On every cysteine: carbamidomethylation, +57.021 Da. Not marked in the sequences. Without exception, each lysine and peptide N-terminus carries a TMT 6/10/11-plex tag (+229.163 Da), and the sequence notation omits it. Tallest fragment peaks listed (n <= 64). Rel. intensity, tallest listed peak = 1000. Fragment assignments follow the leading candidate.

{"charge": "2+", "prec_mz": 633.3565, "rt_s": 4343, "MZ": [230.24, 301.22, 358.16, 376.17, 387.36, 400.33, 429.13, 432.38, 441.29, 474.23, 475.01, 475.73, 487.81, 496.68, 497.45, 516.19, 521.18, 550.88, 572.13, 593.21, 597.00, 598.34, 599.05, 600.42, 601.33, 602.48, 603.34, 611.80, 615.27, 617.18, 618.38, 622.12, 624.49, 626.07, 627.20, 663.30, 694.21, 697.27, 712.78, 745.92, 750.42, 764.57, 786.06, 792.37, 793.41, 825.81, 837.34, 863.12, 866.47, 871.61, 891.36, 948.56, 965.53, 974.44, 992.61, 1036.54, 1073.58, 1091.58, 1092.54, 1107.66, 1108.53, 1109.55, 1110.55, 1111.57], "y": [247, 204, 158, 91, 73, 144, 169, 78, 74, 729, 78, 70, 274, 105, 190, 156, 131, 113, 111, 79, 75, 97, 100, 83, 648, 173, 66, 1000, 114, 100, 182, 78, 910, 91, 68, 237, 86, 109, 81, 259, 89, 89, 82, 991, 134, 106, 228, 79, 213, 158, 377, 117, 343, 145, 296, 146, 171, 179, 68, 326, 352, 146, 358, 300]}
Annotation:
b1 301.22
y3-NH3 358.16
b2 429.13
y4 474.23
b3 516.19
p-H2O^2 624.49
b4 663.30
y6 750.42
b5 792.37
b5 13C 793.41
y7 837.34
b6 891.36
y8 965.53
b7-H2O 974.44
b7 992.61
b8-H2O 1073.58
b8 1091.58
b8 13C 1092.54
Top candidate: AQSFEVTVR
Estimated probability: 0.99
Other contenders: none close
Modified residues: only the fixed ones; Calculated mass: 1264.6978 Da; Matched intensity: 42%; Backbone bonds with an ion: 8 of 8; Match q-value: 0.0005; From protein: Vacuolar protein sorting-associated protein 13 (PAPYR_3397, A0ABQ8UMH0); Measured neutral mass: 1264.698 Da

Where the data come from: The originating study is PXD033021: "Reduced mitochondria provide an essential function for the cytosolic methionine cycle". Species sampled: Paratrimastix pyriformis. The protein sample was treated with trypsin for digestion. Setup: Orbitrap Fusion, CID. MS2 resolution: low (0.5 m/z tolerance).